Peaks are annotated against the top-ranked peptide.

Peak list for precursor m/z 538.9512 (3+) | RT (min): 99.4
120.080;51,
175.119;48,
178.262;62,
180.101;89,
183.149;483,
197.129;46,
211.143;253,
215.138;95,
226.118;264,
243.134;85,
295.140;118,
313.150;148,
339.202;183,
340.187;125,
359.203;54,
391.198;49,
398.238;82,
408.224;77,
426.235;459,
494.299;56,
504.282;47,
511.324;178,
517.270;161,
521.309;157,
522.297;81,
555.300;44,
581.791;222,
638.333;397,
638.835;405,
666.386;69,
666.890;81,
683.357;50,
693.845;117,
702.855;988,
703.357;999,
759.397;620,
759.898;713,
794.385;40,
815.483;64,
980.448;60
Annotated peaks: 703.357 -> y11++ isotope, 702.855 -> y11++, 759.898 -> y12++ isotope, 759.397 -> y12++, 183.149 -> a2, 638.835 -> y10++ isotope, 638.333 -> y10++, 211.143 -> b2, 581.791 -> y9++, 517.270 -> y8++, 340.187 -> b3, 693.845 -> y11-H2O++, 215.138 -> int(LE-CO), 243.134 -> int(LE), 359.203 -> y3, 120.080 -> F immonium, 683.357 -> y6-NH3, 175.119 -> y1, 555.300 -> y5-NH3
Sequence: PLEIEFWQGRPSR
Reliability: very high
Bonds covered: 7 of 12
Residues whose order the peaks leave open: F6-R10, P11-S12

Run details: Sample details: organism: Saccharomyces cerevisiae. Proteolysis was carried out with trypsin. Precursors were fragmented using HCD.